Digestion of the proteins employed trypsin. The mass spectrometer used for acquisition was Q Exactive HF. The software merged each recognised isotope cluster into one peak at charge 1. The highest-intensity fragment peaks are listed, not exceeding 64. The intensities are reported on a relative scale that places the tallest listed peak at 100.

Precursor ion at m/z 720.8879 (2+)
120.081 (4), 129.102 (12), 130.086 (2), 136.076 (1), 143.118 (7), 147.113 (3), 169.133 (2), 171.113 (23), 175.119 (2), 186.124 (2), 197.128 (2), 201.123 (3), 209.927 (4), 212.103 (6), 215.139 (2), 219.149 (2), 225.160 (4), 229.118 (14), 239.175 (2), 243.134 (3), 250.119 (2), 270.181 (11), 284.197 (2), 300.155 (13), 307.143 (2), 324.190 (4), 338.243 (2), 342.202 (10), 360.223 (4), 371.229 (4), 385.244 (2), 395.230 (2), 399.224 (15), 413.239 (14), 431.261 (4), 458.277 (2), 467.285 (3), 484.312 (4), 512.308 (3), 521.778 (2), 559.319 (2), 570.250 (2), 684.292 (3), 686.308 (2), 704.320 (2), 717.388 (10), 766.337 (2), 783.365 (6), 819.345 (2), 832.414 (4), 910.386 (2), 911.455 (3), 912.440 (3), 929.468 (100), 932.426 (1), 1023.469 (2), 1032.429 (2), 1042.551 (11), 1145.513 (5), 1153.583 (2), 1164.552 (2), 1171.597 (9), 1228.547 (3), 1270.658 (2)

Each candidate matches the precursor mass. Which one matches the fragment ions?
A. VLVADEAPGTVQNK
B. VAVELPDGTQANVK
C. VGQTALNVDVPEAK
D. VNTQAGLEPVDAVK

Candidate B, VAVELPDGTQANVK. Compare the matched b and y ions: 1 for A, 15 for B, 1 for C and 1 for D.

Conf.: high, 99%
What each peak is: 147.113 y1+, 360.223 y3+, 431.261 y4+, 559.319 y5+, 717.388 y7+, 832.414 y8+, 929.468 y9+, 1042.551 y10+, 521.778 y10++, 1171.597 y11+, 1270.658 y12+, 171.113 b2+, 270.181 b3+, 399.224 b4+, 512.308 b5+, 129.102 y1-H2O+, 130.086 y1-NH3+, 911.455 y9-H2O+, 912.440 y9-NH3+, 1153.583 y11-H2O+, 143.118 a2+, 371.229 a4+, 484.312 a5+, 201.123 internal VE-CO, 215.139 internal EL-CO, 229.118 internal VE, 243.134 internal EL, 300.155 internal AVE, 324.190 internal VEL-H2O, 342.202 internal VEL, 413.239 internal AVEL, 570.250 internal PDGTQA